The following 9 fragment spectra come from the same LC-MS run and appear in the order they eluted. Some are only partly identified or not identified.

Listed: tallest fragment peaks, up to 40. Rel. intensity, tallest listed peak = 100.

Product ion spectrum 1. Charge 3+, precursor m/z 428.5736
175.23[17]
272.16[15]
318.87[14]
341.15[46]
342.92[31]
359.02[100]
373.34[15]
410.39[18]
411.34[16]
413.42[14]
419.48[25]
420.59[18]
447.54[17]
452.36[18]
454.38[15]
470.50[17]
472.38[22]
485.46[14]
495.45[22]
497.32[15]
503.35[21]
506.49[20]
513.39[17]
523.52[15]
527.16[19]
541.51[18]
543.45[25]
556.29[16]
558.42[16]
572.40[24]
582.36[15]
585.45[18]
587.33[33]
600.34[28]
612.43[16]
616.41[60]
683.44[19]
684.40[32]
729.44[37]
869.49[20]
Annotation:
* 175.23 = y1 +R
* 472.38 = b5
* 585.45 = b6 +L
* 272.16 = y2 or b3
Possible peptides: {"LSAISLGQGQGPR": "strong"}
Calculated mass: 1282.6993 Da
Share of listed intensity explained: 8%
Order not shown by the fragments: L1-S5, G7-P12

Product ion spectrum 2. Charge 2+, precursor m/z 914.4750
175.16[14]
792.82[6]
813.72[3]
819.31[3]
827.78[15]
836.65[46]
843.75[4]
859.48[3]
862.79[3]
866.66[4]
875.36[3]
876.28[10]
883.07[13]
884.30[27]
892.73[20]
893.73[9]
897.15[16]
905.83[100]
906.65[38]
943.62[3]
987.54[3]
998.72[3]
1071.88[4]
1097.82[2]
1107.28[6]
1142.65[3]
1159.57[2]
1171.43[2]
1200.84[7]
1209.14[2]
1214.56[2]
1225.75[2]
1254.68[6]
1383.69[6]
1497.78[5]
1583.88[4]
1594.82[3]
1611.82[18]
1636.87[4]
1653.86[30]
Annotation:
* 175.16 = y1 +R
* 836.65 = y14^2+
* 1254.68 = b11
* 1383.69 = b12 +E
* 1497.78 = b13 +N
* 1653.86 = b14 +R
* 1636.87 = b14-NH3
* 827.78 = b14^2+ or y14-H2O^2+
* 905.83 = p-H2O^2+
Possible peptides: {"RLNQIGVENTEENRR": "strong"}
Calculated mass: 1826.9347 Da
Share of listed intensity explained: 49%
Order not shown by the fragments: L2-E11

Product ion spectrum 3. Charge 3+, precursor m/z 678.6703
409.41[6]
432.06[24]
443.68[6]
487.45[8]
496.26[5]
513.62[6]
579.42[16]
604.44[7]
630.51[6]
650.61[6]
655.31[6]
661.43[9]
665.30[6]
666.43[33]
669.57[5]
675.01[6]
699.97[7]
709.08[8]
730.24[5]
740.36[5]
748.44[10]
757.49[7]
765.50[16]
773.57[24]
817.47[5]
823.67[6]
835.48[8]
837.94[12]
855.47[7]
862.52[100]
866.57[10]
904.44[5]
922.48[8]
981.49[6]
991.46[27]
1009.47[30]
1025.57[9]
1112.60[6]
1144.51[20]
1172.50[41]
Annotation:
* 579.42 = y5
* 666.43 = y6 +S
* 765.50 = y7 +V
* 862.52 = y8 +P
* 432.06 = y8^2+
* 1025.57 = y9 +Y
* 1112.60 = y10 +S
* 604.44 = b6
* 661.43 = b7 +G
* 748.44 = b8 +S
* 835.48 = b9 +S
* 922.48 = b10 +S
* 1009.47 = b11 +S
* 1172.50 = b12 +Y
* 817.47 = b9-H2O
* 904.44 = b10-H2O
* 991.46 = b11-H2O
* 496.26 = b11-H2O^2+
Possible peptides: {"SRSSSVGSSSSYPVSPAHVR": "very strong"}
Calculated mass: 2032.9926 Da
Share of listed intensity explained: 67%
Order not shown by the fragments: S1-V6, P16-R20

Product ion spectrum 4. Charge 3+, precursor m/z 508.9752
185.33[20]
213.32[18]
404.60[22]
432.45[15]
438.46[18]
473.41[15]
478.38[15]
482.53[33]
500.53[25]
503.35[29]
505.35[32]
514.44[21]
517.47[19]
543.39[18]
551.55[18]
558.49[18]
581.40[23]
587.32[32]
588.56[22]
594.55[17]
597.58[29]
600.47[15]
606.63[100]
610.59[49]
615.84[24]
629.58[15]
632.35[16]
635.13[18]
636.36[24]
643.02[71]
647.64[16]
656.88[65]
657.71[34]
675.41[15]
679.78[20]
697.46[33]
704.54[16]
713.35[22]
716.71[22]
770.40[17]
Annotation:
* 606.63 = y12^2+
* 656.88 = y13^2+ +T
* 438.46 = y13^3+
* 713.35 = y14^2+ +L
* 213.32 = b2 +VL
Possible peptides: {"VLTPGKEGLKNLAGK": "weak"}

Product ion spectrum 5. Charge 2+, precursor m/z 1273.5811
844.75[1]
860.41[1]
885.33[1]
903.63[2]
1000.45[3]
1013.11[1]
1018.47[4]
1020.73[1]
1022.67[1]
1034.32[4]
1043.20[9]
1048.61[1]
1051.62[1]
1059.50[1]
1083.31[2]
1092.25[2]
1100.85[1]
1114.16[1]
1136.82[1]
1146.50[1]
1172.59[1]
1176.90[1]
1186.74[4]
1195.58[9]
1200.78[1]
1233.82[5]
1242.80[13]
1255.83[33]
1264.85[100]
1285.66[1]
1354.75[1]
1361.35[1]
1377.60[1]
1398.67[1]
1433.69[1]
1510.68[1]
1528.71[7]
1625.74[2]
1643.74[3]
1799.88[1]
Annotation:
* 1528.71 = y14
* 1643.74 = y15 +D
* 1043.20 = y18^2+ +RER
* 903.63 = b8
* 1018.47 = b9 +D
* 1186.74 = b22^2+
* 1000.45 = b9-H2O
* 1264.85 = p-H2O^2+
Possible peptides: {"GMSADRERDENSFSLNSTTSSVR": "strong"}
Calculated mass: 2545.1463 Da
Share of listed intensity explained: 57%
Order not shown by the fragments: G1-D5, R6-R8, E10-V22

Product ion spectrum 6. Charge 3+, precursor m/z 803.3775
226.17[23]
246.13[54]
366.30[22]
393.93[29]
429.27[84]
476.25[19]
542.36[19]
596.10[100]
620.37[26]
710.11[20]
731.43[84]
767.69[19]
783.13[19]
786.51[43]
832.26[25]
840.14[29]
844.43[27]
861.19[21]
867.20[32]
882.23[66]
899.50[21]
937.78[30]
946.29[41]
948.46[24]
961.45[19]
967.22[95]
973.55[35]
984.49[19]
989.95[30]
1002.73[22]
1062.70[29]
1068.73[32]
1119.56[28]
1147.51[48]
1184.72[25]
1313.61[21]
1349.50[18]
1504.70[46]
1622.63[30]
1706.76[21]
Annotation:
* 429.27 = y4
* 542.36 = y5 +I
* 786.51 = y7 +PF
* 393.93 = y7^2+
* 1313.61 = y12
* 967.22 = y18^2+
* 476.25 = b4
* 1622.63 = b15
* 710.11 = b13-H2O^2+
* 246.13 = a2
Possible peptides: {"C[+57.0215]LSDPGPRPDPDEGEPFIPKGQ": "weak"}

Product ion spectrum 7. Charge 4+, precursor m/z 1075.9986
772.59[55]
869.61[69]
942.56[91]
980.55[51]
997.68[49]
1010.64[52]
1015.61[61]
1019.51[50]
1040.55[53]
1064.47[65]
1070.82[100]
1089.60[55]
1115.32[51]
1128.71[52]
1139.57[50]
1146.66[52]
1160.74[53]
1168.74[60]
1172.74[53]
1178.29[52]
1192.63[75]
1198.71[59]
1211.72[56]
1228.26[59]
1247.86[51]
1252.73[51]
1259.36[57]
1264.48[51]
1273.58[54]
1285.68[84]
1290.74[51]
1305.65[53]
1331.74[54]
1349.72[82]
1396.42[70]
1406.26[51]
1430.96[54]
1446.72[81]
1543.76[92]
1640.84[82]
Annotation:
* 942.56 = y8
* 1089.60 = y9 +F
* 1252.73 = y10 +Y
* 1349.72 = y11 +P
* 1446.72 = y12 +P
* 1543.76 = y13 +P
* 772.59 = y13^2+
* 1640.84 = y14 +P
Possible peptides: {"AAEAAASAYYNPGNPHNVYMPMDQPPPPPYFPPEDKKTQ": "weak"}

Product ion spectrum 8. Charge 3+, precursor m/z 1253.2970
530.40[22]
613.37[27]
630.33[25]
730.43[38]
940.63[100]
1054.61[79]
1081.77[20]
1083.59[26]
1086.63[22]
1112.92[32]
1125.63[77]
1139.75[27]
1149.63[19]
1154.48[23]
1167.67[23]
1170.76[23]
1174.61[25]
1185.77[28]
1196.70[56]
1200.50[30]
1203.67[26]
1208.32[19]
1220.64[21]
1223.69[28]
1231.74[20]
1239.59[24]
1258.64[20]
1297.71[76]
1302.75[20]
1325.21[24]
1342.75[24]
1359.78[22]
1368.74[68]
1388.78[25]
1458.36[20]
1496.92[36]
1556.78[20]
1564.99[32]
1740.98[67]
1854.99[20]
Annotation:
* 530.40 = y4
* 730.43 = y6 +SL
* 940.63 = y8 +PL
* 1054.61 = y9 +N
* 1125.63 = y10 +A
* 1196.70 = y11 +A
* 1297.71 = y12 +T
* 1368.74 = y13 +A
* 1496.92 = y14 +Q
* 1740.98 = y16 +PF
* 1854.99 = y17 +N
* 1200.50 = y23^2+
* 1564.99 = y32^2+
* 630.33 = b6
* 1258.64 = b14
* 1359.78 = b15 +T
* 1458.36 = b31^2+
* 613.37 = b6-NH3
* 1083.59 = b12-NH3
* 1154.48 = b13-NH3
Possible peptides: {"ASNPFLPSGSAAASTPSASTTNPFQATAANPLSLNQLR": "strong"}
Calculated mass: 3756.8707 Da
Share of listed intensity explained: 65%
Order not shown by the fragments: A1-L6, P7-S14, P16-T21, P23-F24, S33-L34, N35-R38

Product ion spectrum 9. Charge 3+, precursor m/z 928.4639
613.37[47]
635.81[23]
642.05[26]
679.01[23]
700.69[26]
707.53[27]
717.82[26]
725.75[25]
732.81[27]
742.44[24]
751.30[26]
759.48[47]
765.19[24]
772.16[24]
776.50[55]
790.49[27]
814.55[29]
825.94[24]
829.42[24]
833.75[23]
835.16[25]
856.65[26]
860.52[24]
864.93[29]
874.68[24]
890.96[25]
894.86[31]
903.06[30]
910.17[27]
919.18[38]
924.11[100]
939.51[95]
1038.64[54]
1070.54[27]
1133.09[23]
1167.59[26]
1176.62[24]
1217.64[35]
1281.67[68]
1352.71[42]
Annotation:
* 613.37 = y5
* 776.50 = y6 +Y
* 939.51 = y7 +Y
* 1038.64 = y8 +V
* 1167.59 = y9 +E
* 1281.67 = y10 +N
* 1352.71 = y11 +A
* 1217.64 = b11
* 707.53 = b13-H2O^2+
* 1070.54 = b10-H2O or y18-H2O^2+
Possible peptides: {"ELQGTPYEAVETLANEVYYPELVR": "strong"}
Calculated mass: 2782.3701 Da
Share of listed intensity explained: 35%
Order not shown by the fragments: E1-E11, T12-L13, P20-R24

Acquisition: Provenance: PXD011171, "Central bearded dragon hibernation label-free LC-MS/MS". The sample originates from Pogona vitticeps. The enzyme used for digestion was trypsin. Acquisition instrument: Orbitrap Fusion Lumos. The fragment scans are low resolution (about ±0.5 m/z).